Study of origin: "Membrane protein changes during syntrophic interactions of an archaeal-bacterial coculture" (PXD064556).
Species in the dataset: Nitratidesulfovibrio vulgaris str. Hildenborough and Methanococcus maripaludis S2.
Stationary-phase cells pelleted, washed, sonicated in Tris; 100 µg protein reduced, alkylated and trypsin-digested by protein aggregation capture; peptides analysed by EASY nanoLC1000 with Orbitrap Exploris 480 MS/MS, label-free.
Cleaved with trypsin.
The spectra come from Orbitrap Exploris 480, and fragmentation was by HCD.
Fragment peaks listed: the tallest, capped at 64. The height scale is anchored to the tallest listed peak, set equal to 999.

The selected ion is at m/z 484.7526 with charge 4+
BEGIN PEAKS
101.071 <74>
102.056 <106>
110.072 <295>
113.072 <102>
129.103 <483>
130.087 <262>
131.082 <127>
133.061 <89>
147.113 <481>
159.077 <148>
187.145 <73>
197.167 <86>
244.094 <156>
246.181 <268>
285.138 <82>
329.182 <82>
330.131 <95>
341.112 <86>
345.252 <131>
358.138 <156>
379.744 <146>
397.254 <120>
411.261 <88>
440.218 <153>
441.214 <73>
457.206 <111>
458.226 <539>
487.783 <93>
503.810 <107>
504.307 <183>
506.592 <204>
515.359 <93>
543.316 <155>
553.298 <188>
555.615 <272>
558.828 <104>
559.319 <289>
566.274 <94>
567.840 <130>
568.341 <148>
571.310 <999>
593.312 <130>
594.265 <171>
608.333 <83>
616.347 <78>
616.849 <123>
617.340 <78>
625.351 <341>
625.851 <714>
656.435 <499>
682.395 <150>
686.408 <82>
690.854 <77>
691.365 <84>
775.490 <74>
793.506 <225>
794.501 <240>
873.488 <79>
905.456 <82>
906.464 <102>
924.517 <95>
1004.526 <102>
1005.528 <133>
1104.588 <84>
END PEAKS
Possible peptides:
  GTLFHNYETDDKGIVVK	secure, 99%
Monoisotopic mass: 1934.9738 Da | Mass error: +3.9 ppm | Share of listed intensity explained: 29% | Backbone bonds with an ion: 10 of 16 | Protein match: F420-non-reducing hydrogenase subunit alpha (vhuA, Q6LWL5) | Location: 375-391 | Precursor neutral mass: 1934.981 Da | Stretches of unproven order: G1-T2, N6-E8, T9-D10, D11-K12, G13-I14
Peaks accounted for: 147.113 (y1), 246.181 (y2), 345.252 (y3), 515.359 (y5), 379.744 (y7^2), 487.783 (y9^2), 690.854 (y12^2), 506.592 (y13^3), 555.615 (y14^3), 593.312 (y15^3), 159.077 (b2), 129.103 (y1-H2O), 130.087 (y1-NH3), 131.082 (a2), 102.056 (imm. E), 110.072 (imm. H)